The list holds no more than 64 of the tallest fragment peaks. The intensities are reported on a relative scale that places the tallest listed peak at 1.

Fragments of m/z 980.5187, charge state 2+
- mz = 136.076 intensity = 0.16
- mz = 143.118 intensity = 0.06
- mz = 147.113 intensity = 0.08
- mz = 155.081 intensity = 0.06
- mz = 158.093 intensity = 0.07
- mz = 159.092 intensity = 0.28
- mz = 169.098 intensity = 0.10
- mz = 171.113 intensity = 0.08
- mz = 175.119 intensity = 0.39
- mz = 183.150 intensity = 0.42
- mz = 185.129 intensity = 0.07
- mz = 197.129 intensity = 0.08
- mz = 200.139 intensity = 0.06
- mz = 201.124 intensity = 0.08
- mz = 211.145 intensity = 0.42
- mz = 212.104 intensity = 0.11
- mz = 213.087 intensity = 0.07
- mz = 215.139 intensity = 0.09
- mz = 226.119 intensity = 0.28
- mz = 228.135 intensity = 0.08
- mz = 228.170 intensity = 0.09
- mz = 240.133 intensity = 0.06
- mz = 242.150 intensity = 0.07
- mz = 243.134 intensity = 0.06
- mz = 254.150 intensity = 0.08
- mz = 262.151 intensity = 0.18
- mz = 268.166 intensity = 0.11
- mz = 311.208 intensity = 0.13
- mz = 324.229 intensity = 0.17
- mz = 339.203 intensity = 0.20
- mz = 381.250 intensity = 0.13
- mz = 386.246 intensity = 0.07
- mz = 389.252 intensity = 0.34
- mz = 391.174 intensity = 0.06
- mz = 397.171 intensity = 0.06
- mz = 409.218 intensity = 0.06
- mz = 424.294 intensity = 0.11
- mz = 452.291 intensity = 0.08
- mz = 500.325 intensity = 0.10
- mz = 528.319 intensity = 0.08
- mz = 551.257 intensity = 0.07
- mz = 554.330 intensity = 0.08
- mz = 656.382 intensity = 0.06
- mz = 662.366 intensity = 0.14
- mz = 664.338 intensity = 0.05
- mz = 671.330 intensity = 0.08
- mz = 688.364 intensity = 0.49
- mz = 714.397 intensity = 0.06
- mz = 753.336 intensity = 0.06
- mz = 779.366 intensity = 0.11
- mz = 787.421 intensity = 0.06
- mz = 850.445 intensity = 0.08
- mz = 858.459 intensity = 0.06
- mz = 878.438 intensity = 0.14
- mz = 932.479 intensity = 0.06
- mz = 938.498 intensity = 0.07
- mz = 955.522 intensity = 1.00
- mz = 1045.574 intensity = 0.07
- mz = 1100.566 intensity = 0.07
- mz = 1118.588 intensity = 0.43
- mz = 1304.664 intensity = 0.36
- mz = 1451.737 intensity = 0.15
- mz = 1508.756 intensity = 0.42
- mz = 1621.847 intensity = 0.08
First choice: GAPLLGFWYPAVPSDTLR (99%)
Mods: none
Precursor mass error: -1.3 ppm
Bond coverage: 10 of 17
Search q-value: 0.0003
Protein match: Rieske iron-sulfur protein (NITMOv2_4519, A0A0K2GIW0)
Location: 14-31
Taxon: Nitrospira moscoviensis
Precursor neutral mass: 1959.023 Da
Residues whose order the peaks leave open: G1-P3, P10-V12, P13-D15, T16-L17
Assigned peaks:
y9: 955.522
y6: 688.364
y10: 1118.588
internal PL: 211.145
internal PL-28: 183.150
y13: 1508.756
y1: 175.119
y11: 1304.664
y3: 389.252
b3: 226.119
imm(W): 159.092
b4: 339.203
internal PLL: 324.229
imm(Y): 136.076
y12: 1451.737
a4: 311.208
internal PLLG: 381.250
a5: 424.294
internal PAV: 268.166
internal AP: 169.098
internal TL: 215.139
internal PLLGF: 528.319
internal LG: 171.113
y14: 1621.847
internal VP: 197.129
y6-17: 671.330
b5: 452.291
y10-18: 1100.566
y9-17: 938.498
y1-17: 158.093
internal PLLGFW: 714.397
b7: 656.382
internal LG-28: 143.118
internal GFW: 391.174

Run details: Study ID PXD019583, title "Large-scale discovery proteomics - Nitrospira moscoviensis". The sample under study is from Nitrospira moscoviensis. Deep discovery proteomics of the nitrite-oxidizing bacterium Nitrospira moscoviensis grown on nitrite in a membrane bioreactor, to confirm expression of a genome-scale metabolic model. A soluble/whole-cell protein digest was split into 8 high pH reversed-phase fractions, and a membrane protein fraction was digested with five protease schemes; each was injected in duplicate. The sample: strain: M-1; genome: NZ_CP011801.1; material: cells; medium: NOB mineral salts medium with nitrite; setting: membrane bioreactor, steady state; extract: membrane protein fraction (DDM solubilised). Peptides were produced with trypsin as the protease. MS/MS acquired on Q Exactive.